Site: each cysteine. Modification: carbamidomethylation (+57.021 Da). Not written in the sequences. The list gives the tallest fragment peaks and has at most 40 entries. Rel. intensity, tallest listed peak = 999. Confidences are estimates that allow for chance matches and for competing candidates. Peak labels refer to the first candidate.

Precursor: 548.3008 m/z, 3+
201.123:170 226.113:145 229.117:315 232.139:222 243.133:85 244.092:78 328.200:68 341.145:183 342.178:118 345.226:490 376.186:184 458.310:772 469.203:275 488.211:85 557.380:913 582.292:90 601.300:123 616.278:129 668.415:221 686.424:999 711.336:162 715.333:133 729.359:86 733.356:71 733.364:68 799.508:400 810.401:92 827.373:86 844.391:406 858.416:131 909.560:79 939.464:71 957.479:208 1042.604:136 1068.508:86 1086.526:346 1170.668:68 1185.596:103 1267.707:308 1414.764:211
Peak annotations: 201.123 -> a2 | 229.117 -> b2 | 232.139 -> y2 | 243.133 -> LE internal | 328.200 -> y3-NH3 | 341.145 -> PQD internal | 345.226 -> y3 | 376.186 -> b3 | 458.310 -> y4 | 469.203 -> PQDQ internal | 557.380 -> y5 | 582.292 -> PQDQL internal | 601.300 -> b5 | 668.415 -> y6-H2O | 686.424 -> y6 | 711.336 -> PQDQLE internal | 799.508 -> y7 | 827.373 -> b7-NH3 | 844.391 -> b7 | 909.560 -> y8-H2O | 939.464 -> b8-H2O | 957.479 -> b8 | 1042.604 -> y9 | 1068.508 -> b9-H2O | 1086.526 -> b9 | 1170.668 -> y10 | 1185.596 -> b10 | 1267.707 -> y11 | 1414.764 -> y12
Call: VEFPQDQLEVLIGR (firm, 99%)
Intensity explained: 87% | Cleavages seen: 10 of 13 | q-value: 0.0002 | Protein: Malate dehydrogenase (mdh2.L, Q6B4U5) | Position in protein: 216-229 | Measured neutral mass: 1641.881 Da | Order not shown by the fragments: V1-E2, D6-Q7, G13-R14

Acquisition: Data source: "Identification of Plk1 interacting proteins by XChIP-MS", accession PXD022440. Organism of origin: Xenopus laevis. Recorded for this sample: material: chromatin immunoprecipitate from sperm nuclei replicated in egg extract; extract: formaldehyde cross-linked chromatin immunoprecipitation, in-gel tryptic digest. Enzyme used for proteolysis: trypsin. The instrument in this experiment was TripleTOF 4600.